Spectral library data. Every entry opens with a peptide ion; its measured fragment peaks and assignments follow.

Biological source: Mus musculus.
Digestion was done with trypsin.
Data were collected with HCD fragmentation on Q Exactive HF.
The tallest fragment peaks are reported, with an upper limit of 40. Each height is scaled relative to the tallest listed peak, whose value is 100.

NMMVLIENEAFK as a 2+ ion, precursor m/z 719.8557
101.07 Th, 28
102.06 Th, 31 immonium E
104.05 Th, 30 immonium M
110.07 Th, 69
120.08 Th, 100 immonium F
129.10 Th, 36 y1-H2O
130.09 Th, 28 y1-NH3
136.08 Th, 56
147.11 Th, 52 y1
159.09 Th, 22
170.09 Th, 23
197.13 Th, 21
199.18 Th, 17
201.12 Th, 20
216.48 Th, 54
216.51 Th, 78
218.10 Th, 33 a2
235.12 Th, 18
246.09 Th, 51 b2
301.31 Th, 23
354.17 Th, 20
377.13 Th, 44 b3
496.27 Th, 17
589.31 Th, 17
632.68 Th, 17
642.35 Th, 20
653.84 Th, 28
675.38 Th, 38
710.38 Th, 22
710.88 Th, 26
737.35 Th, 23 y6
742.73 Th, 26
743.06 Th, 32
766.73 Th, 46
785.75 Th, 33
809.43 Th, 72
809.77 Th, 49
850.43 Th, 29 y7
963.51 Th, 45 y8
1062.58 Th, 27 y9
Conf.: confident